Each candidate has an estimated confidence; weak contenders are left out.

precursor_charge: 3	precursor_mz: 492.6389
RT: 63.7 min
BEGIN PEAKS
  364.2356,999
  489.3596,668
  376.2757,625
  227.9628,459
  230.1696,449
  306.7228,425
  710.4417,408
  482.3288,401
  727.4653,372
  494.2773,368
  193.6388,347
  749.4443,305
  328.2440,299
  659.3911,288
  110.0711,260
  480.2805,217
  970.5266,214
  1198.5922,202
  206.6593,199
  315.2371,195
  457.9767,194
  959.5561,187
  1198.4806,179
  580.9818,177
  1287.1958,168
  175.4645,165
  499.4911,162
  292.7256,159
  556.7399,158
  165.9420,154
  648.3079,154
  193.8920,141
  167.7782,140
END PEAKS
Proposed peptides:
- (tmt)-RIIDMEIK(tmt) (prob. 99%)
Molecular formula: C60[13C]8H120N14[15N]2O17S; Matched intensity: 57%; Bonds covered: 5 of 7; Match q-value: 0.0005; From protein: Rac GTPase-activating protein 1 (tum, Q9N9Z9); Position in protein: 75-82; Observed mass: 1474.895 Da; Order not shown by the fragments: M5-E6
Ion assignments: b(1) 2+ (193.6388), cleaved tag (230.1696), b(3) 2+ (306.7228), b(4) 2+ (364.2356), y(1) (376.2757), b(2)-NH3 (482.3288), y(2) (489.3596), b(6) 2+ (494.2773), b(4)-NH3 (710.4417), b(4) (727.4653), y(4) (749.4443), b(6)-NH3 (970.5266)

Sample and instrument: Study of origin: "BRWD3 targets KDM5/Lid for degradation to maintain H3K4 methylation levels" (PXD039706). The sample was obtained from Drosophila melanogaster. The sample: material: embryos; time: 18-24 h after egg laying; extract: anti-HA immunoprecipitation; mixed conditions: BRWD3-HA IP and Oregon-R control IP, 3 replicates each. The protease used was trypsin. The peptide ions were fragmented by HCD; the mass spectrometer was Orbitrap Fusion.